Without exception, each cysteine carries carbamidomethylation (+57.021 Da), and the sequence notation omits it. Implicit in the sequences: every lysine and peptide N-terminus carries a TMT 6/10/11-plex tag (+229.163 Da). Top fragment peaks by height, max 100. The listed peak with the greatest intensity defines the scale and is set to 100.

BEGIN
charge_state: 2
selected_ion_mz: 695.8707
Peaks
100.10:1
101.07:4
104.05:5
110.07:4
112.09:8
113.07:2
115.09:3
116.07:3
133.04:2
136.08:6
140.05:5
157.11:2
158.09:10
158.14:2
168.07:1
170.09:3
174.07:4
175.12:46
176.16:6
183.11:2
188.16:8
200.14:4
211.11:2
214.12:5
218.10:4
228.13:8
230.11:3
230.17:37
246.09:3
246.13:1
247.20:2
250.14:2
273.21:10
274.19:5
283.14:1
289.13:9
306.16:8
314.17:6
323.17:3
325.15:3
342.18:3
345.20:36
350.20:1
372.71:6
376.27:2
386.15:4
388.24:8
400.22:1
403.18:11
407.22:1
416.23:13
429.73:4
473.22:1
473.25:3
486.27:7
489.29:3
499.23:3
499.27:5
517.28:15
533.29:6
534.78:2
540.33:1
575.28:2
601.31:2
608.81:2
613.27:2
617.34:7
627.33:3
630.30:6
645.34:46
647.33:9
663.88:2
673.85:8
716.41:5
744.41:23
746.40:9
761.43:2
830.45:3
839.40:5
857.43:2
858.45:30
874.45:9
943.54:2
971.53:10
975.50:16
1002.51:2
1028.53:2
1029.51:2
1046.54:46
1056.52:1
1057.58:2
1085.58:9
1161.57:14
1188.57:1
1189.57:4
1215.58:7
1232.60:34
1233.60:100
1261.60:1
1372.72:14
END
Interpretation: DATQVNLNMR, 0.99
Bond coverage: 9 of 9 | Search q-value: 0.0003 | Species: Nematostella vectensis
Interpreted peaks: 101.07 [imm(Q)]; 104.05 [imm(M)]; 112.09 [imm(R-NH3)]; 157.11 [y1-H2O]; 158.09 [y1-NH3]; 175.12 [y1]; 200.14 [QV-CO internal]; 214.12 [VN internal]; 218.10 [NM-CO internal]; 228.13 [QV internal]; 230.11 [TQ internal]; 230.17 [cleaved tag]; 246.09 [NM internal]; 289.13 [y2-NH3]; 306.16 [y2]; 342.18 [QVN internal]; 345.20 [b1]; 388.24 [a2]; 400.22 [ATQV internal]; 403.18 [y3-NH3]; 416.23 [b2]; 473.22 [NLNM internal]; 489.29 [a3]; 499.27 [b3-H2O]; 517.28 [b3]; 533.29 [y4]; 617.34 [a4]; 627.33 [b4-H2O]; 630.30 [y5-NH3]; 645.34 [b4]; 647.33 [y5]; 716.41 [a5]; 744.41 [b5]; 746.40 [y6]; 830.45 [a6]; 857.43 [y7-NH3]; 858.45 [b6]; 874.45 [y7]; 943.54 [a7]; 971.53 [b7]; 975.50 [y8]; 1028.53 [y9-H2O]; 1029.51 [y9-NH3]; 1046.54 [y9]; 1057.58 [a8]; 1085.58 [b8]

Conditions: The sample under study is from Nematostella vectensis. Sample conditions: material: decellularized mesoglea (extracellular matrix). Digestion protease: trypsin. Run on Q Exactive.